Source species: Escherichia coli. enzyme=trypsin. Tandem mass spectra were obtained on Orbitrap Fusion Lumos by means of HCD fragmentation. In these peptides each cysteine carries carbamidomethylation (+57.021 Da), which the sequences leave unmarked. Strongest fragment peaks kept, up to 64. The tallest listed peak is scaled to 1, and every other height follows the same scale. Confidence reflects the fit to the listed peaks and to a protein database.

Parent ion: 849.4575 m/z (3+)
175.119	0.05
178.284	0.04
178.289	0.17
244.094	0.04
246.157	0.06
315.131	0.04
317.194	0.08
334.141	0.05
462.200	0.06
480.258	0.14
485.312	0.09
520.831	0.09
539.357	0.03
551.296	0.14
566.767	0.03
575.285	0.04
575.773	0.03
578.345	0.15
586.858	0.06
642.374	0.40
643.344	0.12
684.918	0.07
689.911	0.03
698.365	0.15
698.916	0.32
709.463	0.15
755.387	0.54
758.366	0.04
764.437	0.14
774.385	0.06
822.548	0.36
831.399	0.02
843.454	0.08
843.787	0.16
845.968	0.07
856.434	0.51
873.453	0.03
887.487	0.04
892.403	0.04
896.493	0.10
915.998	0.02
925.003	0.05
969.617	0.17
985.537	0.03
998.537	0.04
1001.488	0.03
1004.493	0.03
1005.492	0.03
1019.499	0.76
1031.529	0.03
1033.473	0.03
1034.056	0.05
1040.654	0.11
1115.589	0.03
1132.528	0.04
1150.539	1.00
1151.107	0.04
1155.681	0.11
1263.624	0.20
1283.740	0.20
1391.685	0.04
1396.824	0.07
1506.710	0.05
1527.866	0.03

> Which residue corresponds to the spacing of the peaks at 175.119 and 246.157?
Delta = 71.038; match: alanine (A) (residue mass 71.037).

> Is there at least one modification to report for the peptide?
The answer is no.

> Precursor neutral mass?
Taking the proton mass 1.00728 off the m/z and then multiplying by 3 gives 2545.351 Da.

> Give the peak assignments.
175.119: y1, 246.157: y2, 317.194: y3, 480.258: y4, 551.296: y5, 698.365: y6, 755.387: y7, 856.434: y8, 1019.499: y9, 1150.539: y10, 575.773: y10++, 1263.624: y11, 1391.685: y12, 1506.710: y13, 709.463: b7, 822.548: b8, 969.617: b9, 485.312: b9++, 1040.654: b10, 520.831: b10++, 1155.681: b11, 578.345: b11++, 1283.740: b12, 642.374: b12++, 1396.824: b13, 698.916: b13++, 1527.866: b14, 764.437: b14++, 845.968: b15++, 896.493: b16++, 925.003: b17++, 998.537: b18++, 1034.056: b19++, 1115.589: b20++, 1151.107: b21++, 1001.488: y9-H2O, 1132.528: y10-H2O, 566.767: y10-H2O++, 689.911: b13-H2O++, 887.487: b16-H2O++, 915.998: b17-H2O++, 843.454: prec-H2O+++, 843.787: prec-NH3+++, 244.094: int DQ, 315.131: int ADQ, 334.141: int FAD, 462.200: int FADQ

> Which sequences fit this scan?
LGLKPTVIFADQIMYTGFAYAAR 99%

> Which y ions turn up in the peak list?
y1, y2, y3, y4, y5, y6, y7, y8, y9, y10, y11, y12 and y13.